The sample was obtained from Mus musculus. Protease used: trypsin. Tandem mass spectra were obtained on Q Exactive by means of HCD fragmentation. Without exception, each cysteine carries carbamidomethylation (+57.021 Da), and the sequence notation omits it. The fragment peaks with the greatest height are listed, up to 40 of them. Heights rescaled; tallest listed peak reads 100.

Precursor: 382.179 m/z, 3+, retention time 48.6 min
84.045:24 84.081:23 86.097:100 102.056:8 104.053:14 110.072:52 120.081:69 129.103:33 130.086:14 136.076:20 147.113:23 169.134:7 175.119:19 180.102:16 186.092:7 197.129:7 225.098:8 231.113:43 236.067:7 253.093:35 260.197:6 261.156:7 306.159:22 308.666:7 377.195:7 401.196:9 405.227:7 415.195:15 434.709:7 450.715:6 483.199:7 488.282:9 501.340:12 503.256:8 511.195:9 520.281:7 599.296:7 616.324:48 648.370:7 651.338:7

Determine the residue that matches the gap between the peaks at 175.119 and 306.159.
It works out to 131.040, which fits methionine (M) (residue mass 131.040).

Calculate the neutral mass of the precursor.
Evaluating 3 × (m/z − 1.00728) gives 1143.515 Da.

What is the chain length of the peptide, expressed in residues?
Residues: 9.

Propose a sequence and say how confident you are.
- EFDHPNVMR	0.99

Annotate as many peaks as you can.
120.081 imm F
110.072 imm H
616.324 y5
84.045 imm E-H2O
306.159 y2
175.119 y1
104.053 imm M
511.195 b4-H2O
102.056 a1
599.296 y5-NH3
405.227 y3
434.709 y7++
308.666 y5++
377.195 y6++

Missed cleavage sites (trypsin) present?
None were missed.

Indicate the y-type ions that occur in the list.
y1, y2, y3, y5, y6 and y7.